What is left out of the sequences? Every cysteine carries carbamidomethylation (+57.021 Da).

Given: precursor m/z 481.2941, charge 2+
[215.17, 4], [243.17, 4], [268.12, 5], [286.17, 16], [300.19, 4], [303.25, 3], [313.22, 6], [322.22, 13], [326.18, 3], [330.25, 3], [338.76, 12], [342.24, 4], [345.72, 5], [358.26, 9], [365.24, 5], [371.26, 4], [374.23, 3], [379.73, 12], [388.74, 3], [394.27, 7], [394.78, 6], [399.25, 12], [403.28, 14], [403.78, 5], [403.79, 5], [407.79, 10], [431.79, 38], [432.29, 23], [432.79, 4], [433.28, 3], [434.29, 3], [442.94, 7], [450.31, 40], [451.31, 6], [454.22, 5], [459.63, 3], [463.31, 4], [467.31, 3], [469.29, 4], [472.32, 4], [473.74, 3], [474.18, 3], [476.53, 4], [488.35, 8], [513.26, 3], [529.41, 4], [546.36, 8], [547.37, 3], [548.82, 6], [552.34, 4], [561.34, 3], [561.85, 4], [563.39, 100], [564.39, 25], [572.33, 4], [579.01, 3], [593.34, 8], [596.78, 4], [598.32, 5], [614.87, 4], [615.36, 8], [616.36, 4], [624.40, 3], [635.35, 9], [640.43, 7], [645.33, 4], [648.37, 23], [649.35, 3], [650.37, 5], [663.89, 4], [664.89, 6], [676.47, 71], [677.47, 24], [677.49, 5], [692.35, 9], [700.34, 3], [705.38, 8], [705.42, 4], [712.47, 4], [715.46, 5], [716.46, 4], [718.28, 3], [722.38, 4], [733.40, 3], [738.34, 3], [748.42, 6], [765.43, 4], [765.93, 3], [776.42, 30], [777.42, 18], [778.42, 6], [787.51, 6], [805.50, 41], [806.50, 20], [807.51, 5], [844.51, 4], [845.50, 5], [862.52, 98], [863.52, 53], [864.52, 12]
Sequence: VGEIIKRF
Est. probability: 99%
Calculated mass: 960.5757 Da | Bonds covered: 6 of 7 | Order taken from the database: R7-F8
Ions assigned: y4 at 563.39; y7 at 862.52; y5 at 676.47; y7 13C at 863.52; y6 at 805.50; y3 at 450.31; y7²⁺ at 431.79; y4 13C at 564.39; y5 13C at 677.47; y3-H2O at 432.29; y6 13C at 806.50; b3 at 286.17; y6²⁺ at 403.28; y2 at 322.22; y5²⁺ at 338.76; b4 at 399.25; y4-NH3 at 546.36; b6 at 640.43; y3 13C at 451.31; y6-H2O at 787.51; y7-NH3 at 845.50; b3-H2O at 268.12; y7-H2O at 844.51; y4-NH3 13C at 547.37

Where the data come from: The sample was prepared from Homo sapiens. Conditions of this sample: material: neural retina; clinical group: healthy (no visual impairment). The protease here was chymotrypsin. Acquired on timsTOF Pro 2. Fragment masses are of low resolution, good to about 0.5 m/z.